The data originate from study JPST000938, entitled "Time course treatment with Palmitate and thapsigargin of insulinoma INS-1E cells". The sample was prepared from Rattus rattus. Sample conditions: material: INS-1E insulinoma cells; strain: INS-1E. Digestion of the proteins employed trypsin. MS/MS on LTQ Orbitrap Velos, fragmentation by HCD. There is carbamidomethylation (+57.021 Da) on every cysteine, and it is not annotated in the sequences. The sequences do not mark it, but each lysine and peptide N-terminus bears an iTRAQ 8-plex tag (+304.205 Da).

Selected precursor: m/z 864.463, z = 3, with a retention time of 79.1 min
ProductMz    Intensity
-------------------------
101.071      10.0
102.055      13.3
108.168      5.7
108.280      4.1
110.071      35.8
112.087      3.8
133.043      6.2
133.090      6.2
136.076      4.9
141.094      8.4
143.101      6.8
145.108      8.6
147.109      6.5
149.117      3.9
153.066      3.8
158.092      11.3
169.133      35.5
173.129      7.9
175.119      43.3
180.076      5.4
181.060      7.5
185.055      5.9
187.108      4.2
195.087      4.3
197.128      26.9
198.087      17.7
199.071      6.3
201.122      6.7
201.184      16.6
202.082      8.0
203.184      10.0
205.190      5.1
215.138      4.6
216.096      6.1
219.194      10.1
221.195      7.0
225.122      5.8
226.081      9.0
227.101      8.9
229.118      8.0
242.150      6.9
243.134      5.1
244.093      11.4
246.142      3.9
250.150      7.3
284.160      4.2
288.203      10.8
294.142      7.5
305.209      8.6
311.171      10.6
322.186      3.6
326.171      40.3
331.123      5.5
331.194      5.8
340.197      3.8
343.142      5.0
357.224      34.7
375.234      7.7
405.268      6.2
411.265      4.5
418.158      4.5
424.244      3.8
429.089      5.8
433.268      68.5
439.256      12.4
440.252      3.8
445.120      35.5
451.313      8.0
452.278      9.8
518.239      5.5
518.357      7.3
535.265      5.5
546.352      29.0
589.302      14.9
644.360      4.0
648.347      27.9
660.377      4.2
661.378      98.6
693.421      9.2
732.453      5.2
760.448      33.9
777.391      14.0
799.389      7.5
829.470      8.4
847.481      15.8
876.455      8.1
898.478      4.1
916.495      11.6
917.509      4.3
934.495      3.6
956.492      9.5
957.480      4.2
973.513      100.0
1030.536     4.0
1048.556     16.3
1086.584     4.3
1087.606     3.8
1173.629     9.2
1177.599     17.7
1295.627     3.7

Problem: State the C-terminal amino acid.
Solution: Arginine [R].

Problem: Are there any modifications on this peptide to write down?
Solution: No reportable modification.

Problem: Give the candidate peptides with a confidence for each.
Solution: QLDVSSNELQSLPVELCSLR (good)

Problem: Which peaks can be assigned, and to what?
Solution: 101.071 -> imm. Q | 102.055 -> imm. E | 112.087 -> imm. R-NH3 | 133.043 -> imm. C(cam) | 158.092 -> y1-NH3+ | 169.133 -> int. PV-CO | 173.129 -> int. SL-CO | 175.119 -> y1+ | 187.108 -> int. VS | 197.128 -> int. PV | 198.087 -> int. QS-H2O | 201.122 -> int. SL | 202.082 -> int. SN | 215.138 -> int. EL-CO | 216.096 -> int. QS | 225.122 -> int. EL-H2O | 226.081 -> int. NE-H2O | 229.118 -> int. LD | 242.150 -> int. LQ | 243.134 -> int. EL | 244.093 -> int. NE | 288.203 -> y2+ | 305.209 -> cleaved tag | 326.171 -> int. PVE | 331.123 -> int. SNE | 357.224 -> y3-H2O+ | 375.234 -> y3+ | 418.158 -> int. SSNE | 433.268 -> b1+ | 439.256 -> int. LPVE | 440.252 -> int. LPVE isotope | 518.239 -> y4-NH3+ | 518.357 -> a2+ | 535.265 -> y4+ | 546.352 -> b2+ | 644.360 -> b3-NH3+ | 648.347 -> y5+ | 661.378 -> b3+ | 732.453 -> a4+ | 760.448 -> b4+ | 777.391 -> y6+ | 829.470 -> b5-H2O+ | 847.481 -> b5+ | 876.455 -> y7+ | 956.492 -> y8-NH3+ | 957.480 -> y17-NH3++ | 973.513 -> y8+ | 1030.536 -> b7-H2O+ | 1048.556 -> b7+ | 1086.584 -> y9+ | 1173.629 -> y10+ | 1177.599 -> b8+

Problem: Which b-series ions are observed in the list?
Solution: b1, b2, b3, b4, b5, b7 and b8.

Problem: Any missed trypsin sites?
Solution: None were missed.

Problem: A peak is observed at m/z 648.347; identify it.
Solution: It is y5+ at m/z 648.347: the last 5 residues (LCSLR), charge 1+.

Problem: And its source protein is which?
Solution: Leucine rich repeats and calponin homology domain containing 4 (Sap25, A0A8I6AJ79, Rattus norvegicus), residues 265 to 284; it is shared, with other genes numbering 1.